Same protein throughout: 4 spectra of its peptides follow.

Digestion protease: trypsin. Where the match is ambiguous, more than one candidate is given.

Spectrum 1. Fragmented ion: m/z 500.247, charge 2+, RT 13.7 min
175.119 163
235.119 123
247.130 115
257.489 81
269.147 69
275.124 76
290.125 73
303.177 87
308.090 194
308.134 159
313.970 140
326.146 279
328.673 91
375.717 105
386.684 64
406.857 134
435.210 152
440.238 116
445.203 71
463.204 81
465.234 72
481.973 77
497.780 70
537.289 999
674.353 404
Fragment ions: 175.12 [y1 +R]; 303.18 [y2 +Q]; 440.24 [y3 +H]; 537.29 [y4 +P]; 269.15 [y4^2+]; 674.35 [y5 +H]; 326.15 [b3 +TSH]; 463.20 [b4 +H]; 308.13 [b3-H2O]; 435.21 [a4]; 235.12 [int. HP]; 247.13 [int. HH-CO]; 275.12 [int. HH]
Top candidate: TSHHPHQR - 0.99

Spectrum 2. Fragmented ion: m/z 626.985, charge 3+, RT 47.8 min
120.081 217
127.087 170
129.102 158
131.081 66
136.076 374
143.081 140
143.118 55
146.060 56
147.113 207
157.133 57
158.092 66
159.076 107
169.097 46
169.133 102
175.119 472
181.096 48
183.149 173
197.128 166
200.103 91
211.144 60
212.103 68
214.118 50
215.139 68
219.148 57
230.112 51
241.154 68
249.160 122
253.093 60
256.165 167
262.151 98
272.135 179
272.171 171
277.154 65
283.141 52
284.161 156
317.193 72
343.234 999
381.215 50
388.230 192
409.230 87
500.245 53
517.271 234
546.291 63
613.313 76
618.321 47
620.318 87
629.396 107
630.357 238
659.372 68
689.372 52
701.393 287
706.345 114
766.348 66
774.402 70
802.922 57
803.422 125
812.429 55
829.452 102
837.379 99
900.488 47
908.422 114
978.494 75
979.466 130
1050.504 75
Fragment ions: 175.12 [y1 +R]; 317.19 [y3 +AA]; 388.23 [y4 +A]; 517.27 [y5 +E]; 630.36 [y6 +L]; 701.39 [y7 +A]; 829.45 [y8 +Q]; 900.49 [y9 +A]; 143.08 [b2 +AA]; 230.11 [b3 +S]; 766.35 [b9]; 837.38 [b10 +A]; 908.42 [b11 +A]; 979.47 [b12 +A]; 1050.50 [b13 +A]; 158.09 [y1-NH3]; 500.25 [y5-NH3]; 812.43 [y8-NH3]; 212.10 [b3-H2O]; 283.14 [b4-H2O]; 214.12 [int. GGV]
Top candidate: AASAGGVHDAAAAQALEAAAR - 0.99

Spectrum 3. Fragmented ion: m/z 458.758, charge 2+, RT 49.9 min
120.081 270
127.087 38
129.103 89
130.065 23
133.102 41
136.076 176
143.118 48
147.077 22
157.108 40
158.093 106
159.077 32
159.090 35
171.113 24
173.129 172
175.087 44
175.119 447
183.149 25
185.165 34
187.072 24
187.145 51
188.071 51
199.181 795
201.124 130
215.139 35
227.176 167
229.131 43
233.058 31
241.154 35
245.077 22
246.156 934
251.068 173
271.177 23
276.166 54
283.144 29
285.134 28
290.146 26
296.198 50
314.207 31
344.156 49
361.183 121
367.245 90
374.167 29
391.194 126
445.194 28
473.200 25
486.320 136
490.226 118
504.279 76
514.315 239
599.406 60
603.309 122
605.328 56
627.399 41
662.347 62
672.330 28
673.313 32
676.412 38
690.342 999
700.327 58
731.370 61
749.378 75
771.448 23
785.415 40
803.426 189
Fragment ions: 175.12 [y1 +R]; 246.16 [y2 +A]; 361.18 [y3 +D]; 490.23 [y4 +E]; 603.31 [y5 +L]; 690.34 [y6 +S]; 803.43 [y7 +L]; 227.18 [b2 +LL]; 314.21 [b3 +S]; 157.11 [y1-H2O]; 158.09 [y1-NH3]; 229.13 [y2-NH3]; 344.16 [y3-NH3]; 473.20 [y4-NH3]; 672.33 [y6-H2O]; 673.31 [y6-NH3]; 785.42 [y7-H2O]; 296.20 [b3-H2O]; 199.18 [a2]; 159.08 [int. DA-CO]; 173.13 [int. LS-CO]; 187.07 [int. DA]; 201.12 [int. LS]; 245.08 [int. ED]; 445.19 [int. SLED]
Top candidate: LLSLEDAR - 0.99

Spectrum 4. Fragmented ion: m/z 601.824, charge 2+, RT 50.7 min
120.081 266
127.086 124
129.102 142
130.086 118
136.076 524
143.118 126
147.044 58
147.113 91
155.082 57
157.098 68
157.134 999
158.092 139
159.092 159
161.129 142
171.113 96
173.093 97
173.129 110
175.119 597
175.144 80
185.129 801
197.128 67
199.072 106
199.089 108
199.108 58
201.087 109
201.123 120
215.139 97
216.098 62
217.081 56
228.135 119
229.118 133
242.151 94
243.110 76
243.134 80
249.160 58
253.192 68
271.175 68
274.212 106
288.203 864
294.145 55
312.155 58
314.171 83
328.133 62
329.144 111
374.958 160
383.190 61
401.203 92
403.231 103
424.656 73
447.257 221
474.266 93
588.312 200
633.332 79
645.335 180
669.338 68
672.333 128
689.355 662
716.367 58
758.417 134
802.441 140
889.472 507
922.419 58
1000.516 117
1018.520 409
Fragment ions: 175.12 [y1 +R]; 288.20 [y2 +L]; 403.23 [y3 +D]; 474.27 [y4 +A]; 689.36 [y6 +SQ]; 802.44 [y7 +L]; 889.47 [y8 +S]; 1018.52 [y9 +E]; 185.13 [b2 +AL]; 314.17 [b3 +E]; 401.20 [b4 +S]; 158.09 [y1-NH3]; 271.18 [y2-NH3]; 672.33 [y6-NH3]; 1000.52 [y9-H2O]; 383.19 [b4-H2O]; 157.13 [a2]; 173.13 [int. SL-CO]; 199.07 [int. ES-H2O]; 201.12 [int. SL]; 215.14 [int. LE-CO]; 216.10 [int. SQ]; 217.08 [int. ES]; 229.12 [int. DL]; 243.13 [int. LE]
Top candidate: ALESLSQADLR - 0.99

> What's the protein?
HECT domain-containing protein (PTSG_09981, F2UNQ2, Salpingoeca rosetta).